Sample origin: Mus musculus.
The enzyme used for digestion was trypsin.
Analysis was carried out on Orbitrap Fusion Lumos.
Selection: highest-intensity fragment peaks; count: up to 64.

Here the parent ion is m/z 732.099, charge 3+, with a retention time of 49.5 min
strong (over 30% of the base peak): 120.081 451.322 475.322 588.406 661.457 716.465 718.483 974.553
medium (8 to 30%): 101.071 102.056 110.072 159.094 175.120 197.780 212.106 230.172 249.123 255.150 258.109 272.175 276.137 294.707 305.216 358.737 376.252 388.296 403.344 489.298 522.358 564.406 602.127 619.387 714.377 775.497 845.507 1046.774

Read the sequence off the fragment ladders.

Converting the precursor at m/z 732.099 (3+) to neutral mass gives 2193.275 Da.

y ions read from the C-terminal end; the starting point is water plus a proton (19.018):
y1 451.322: +432.304 = K(+304.21)
y2 564.406: +113.084 = L/I
y3 661.457: +97.051 = P
y4 718.483: +57.026 = G
Delta mass, final y ion to intact peptide (MH+): 1475.80 = an unassigned stretch

Stepping through the b ions from the N-terminus, beginning from a proton (1.007):
b1 376.252: +375.245 = A with the terminal +304.21
b2 475.322: +99.070 = V
b3 588.406: +113.084 = L/I
b4 716.465: +128.059 = Q
b5 845.507: +129.042 = E
b6 974.553: +129.046 = E

Given the precursor mass, the b ion at 974.553 and the y ion at 718.483 break bonds that are 502.25 apart: an unassigned stretch

These steps get as far as [TMTpro]-AVLQEE<502.25>GPLK[TMTpro], leaving the gaps open. Read L as L or I.

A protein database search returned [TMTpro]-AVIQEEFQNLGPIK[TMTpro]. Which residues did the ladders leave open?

FQNL weighs 502.254, for the gap of 502.25.
Peptide mass: 2193.265 Da (calculated).

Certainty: 0.99
Interpreted peaks:
* 451.32 = y1
* 564.41 = y2
* 661.46 = y3
* 718.48 = y4
* 376.25 = b1
* 475.32 = b2
* 588.41 = b3
* 716.47 = b4
* 845.51 = b5
* 974.55 = b6
* 258.11 = int. QE
* 276.14 = int. FQ
* 101.07 = immonium Q
* 102.06 = immonium E
* 120.08 = immonium F
* 305.22 = tag ion